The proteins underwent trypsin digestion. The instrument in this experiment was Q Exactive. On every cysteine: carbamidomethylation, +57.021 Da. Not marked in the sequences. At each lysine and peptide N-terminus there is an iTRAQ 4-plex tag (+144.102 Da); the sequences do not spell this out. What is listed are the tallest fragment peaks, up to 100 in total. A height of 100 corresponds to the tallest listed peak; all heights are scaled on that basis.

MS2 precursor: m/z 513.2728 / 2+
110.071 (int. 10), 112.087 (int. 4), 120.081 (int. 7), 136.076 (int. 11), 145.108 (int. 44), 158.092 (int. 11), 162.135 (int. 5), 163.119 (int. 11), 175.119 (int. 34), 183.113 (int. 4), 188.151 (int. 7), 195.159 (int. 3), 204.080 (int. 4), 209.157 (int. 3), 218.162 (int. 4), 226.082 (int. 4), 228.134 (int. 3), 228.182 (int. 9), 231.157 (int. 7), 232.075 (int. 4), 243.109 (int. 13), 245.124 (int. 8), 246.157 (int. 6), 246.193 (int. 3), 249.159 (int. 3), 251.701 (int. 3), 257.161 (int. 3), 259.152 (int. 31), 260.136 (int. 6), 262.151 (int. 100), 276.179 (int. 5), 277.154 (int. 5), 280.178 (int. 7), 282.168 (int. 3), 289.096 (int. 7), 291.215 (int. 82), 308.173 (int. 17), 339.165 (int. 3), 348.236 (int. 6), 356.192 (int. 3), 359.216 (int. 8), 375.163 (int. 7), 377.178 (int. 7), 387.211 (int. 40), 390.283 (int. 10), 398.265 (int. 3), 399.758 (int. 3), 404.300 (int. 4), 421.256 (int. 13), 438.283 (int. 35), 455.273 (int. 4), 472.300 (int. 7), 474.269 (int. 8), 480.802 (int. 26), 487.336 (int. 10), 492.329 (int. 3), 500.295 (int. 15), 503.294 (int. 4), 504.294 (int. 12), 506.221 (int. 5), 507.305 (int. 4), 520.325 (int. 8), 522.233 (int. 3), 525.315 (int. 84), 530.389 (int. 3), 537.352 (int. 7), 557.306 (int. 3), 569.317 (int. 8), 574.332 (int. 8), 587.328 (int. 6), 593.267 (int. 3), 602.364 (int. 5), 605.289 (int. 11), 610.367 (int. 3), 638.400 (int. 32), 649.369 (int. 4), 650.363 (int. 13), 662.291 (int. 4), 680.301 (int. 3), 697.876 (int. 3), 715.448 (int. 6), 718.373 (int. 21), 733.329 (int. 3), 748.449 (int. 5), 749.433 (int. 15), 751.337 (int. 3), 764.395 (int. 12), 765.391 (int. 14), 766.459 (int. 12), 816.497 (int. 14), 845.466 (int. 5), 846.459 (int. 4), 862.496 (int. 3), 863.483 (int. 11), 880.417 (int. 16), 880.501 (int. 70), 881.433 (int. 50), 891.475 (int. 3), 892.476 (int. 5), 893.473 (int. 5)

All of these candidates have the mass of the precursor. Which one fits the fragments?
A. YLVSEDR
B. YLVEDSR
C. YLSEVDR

B: YLVEDSR. Matched b and y ions stand at 7 for A, 11 for B and 5 for C.

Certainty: 0.99
Fragment matches: 175.119 (y(1)) | 262.151 (y(2)) | 377.178 (y(3)) | 506.221 (y(4)) | 605.289 (y(5)) | 718.373 (y(6)) | 308.173 (b(1)) | 421.256 (b(2)) | 520.325 (b(3)) | 649.369 (b(4)) | 764.395 (b(5)) | 158.092 (y(1)-NH3) | 245.124 (y(2)-NH3) | 280.178 (a(1)) | 492.329 (a(3)) | 112.087 (R-NH3 immonium) | 136.076 (Y immonium) | 145.108 (intact tag)